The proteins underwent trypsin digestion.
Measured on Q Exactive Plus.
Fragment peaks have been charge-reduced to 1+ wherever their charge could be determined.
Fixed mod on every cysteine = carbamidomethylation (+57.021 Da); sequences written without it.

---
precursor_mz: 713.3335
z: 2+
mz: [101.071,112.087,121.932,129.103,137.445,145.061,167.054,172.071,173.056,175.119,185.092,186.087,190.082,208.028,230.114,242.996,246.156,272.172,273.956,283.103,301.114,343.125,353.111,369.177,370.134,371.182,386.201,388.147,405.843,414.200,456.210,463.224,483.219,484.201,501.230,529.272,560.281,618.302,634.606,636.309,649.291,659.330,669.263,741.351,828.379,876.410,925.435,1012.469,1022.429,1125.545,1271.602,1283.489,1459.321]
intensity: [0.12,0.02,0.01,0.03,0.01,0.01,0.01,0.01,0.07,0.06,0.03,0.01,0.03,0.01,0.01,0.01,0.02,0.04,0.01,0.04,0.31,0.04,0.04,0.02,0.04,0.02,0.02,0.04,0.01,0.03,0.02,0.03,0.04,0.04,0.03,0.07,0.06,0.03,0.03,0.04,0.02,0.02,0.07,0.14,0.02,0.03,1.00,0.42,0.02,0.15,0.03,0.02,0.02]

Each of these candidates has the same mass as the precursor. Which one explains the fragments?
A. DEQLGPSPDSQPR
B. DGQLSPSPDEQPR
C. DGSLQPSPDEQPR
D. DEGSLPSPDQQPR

Chosen: B (DGQLSPSPDEQPR). Matched fragment ions of the b and y series: 2 for A, 14 for B, 10 for C and 3 for D.

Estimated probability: 99%
Identified fragments: 101.071 immonium Q; 112.087 immonium R-NH3; 145.061 a2; 173.056 b2; 175.119 y1; 185.092 SP internal; 186.087 GQ internal; 272.172 y2; 283.103 b3-H2O; 301.114 b3; 369.177 SPSP internal; 371.182 y6++; 386.201 a4; 414.200 b4; 463.224 y8++; 483.219 b5-H2O; 484.201 b5-NH3; 501.230 b5; 529.272 y4; 618.302 y11-H2O++; 741.351 y6; 828.379 y7; 925.435 y8; 1012.469 y9; 1125.545 y10